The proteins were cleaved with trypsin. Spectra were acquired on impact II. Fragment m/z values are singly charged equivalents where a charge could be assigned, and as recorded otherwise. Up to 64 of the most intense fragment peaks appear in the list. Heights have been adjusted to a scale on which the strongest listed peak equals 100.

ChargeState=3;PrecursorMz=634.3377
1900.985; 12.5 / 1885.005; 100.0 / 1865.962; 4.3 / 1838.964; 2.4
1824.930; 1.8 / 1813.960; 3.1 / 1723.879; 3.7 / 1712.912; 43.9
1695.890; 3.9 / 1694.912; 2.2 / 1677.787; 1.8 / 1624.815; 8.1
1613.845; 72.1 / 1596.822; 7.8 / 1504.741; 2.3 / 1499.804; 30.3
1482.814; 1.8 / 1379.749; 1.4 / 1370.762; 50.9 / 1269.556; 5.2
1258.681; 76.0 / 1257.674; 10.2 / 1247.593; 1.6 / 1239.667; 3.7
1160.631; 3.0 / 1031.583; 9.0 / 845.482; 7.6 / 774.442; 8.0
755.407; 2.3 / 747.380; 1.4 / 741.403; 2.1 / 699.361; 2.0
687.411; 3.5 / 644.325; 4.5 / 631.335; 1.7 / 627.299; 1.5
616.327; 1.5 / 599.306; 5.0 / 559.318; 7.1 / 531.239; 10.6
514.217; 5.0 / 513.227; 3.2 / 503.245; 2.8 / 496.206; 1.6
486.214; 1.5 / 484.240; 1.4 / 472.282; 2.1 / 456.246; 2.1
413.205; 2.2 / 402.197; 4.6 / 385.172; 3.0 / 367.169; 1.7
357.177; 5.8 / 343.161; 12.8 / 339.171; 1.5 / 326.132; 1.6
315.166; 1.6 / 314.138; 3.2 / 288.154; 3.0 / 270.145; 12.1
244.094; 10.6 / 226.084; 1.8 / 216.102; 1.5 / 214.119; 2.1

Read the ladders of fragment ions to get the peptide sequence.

The 3+ precursor at m/z 634.3377 corresponds to a neutral mass of 1899.991 Da.

Here is the y series, read from the C-terminus and starting from water plus a proton (19.018):
y(n) 472.282: +453.264 = a gap (residues unknown)
y(n) 559.318: +87.036 = S
y(n) 687.411: +128.093 = K
y(n) 774.442: +87.031 = S
y(n) 845.482: +71.040 = A
y(n) 1031.583: +186.101 = perhaps S + V (order unknown)
y(n) 1160.631: +129.048 = E
y(n) 1257.674: +97.043 = P
y(n) 1370.762: +113.088 = L/I
y(n) 1499.804: +129.042 = E
y(n) 1613.845: +114.041 = N
y(n) 1712.912: +99.067 = V
y(n) 1813.960: +101.048 = T
From the last y ion to the intact peptide (MH+): 87.04 = S

b ions: N-terminus first, starting mass one proton (1.007):
b(n) 288.154: +287.147 = perhaps M + R, or T + W (order unknown)
b(n) 402.197: +114.043 = N
b(n) 531.239: +129.042 = E
b(n) 644.325: +113.086 = L/I

Result: STVNELPE{186.101}ASKS{453.264}, incomplete where a mass is shown. I and L are not distinguished.

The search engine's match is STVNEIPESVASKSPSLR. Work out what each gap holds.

Gap 186.101 -> SV (186.100)
Gap 453.264 -> PSLR (453.270)
Its calculated mass is 1899.990 Da, and the precursor gives 1899.991.

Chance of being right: 99%
Matched peaks: y15+ (1613.845) | y13+ (1370.762) | y16+ (1712.912) | y14+ (1499.804) | VNE internal (343.161) | p+ (1900.985) | b3-H2O+ (270.145) | b5+ (531.239) | NE internal (244.094) | y12+ (1257.674) | y10+ (1031.583) | y7+ (774.442) | y15-NH3+ (1596.822) | y8+ (845.482) | y5+ (559.318) | NEI internal (357.177) | b5-NH3+ (514.217) | b4+ (402.197) | b6+ (644.325) | y16-NH3+ (1695.890) | y12-H2O+ (1239.667) | y6+ (687.411) | b5-H2O+ (513.227) | y17+ (1813.960) | b3+ (288.154) | y11+ (1160.631) | b4-NH3+ (385.172) | a5+ (503.245) | y16-H2O+ (1694.912) | VNEI internal (456.246) | y4+ (472.282) | VN internal (214.119) | y14-H2O++ (741.403) | NE-H2O internal (226.084) | TVN internal (315.166) | b6-NH3+ (627.299) | a6+ (616.327) | PESVA internal (484.240)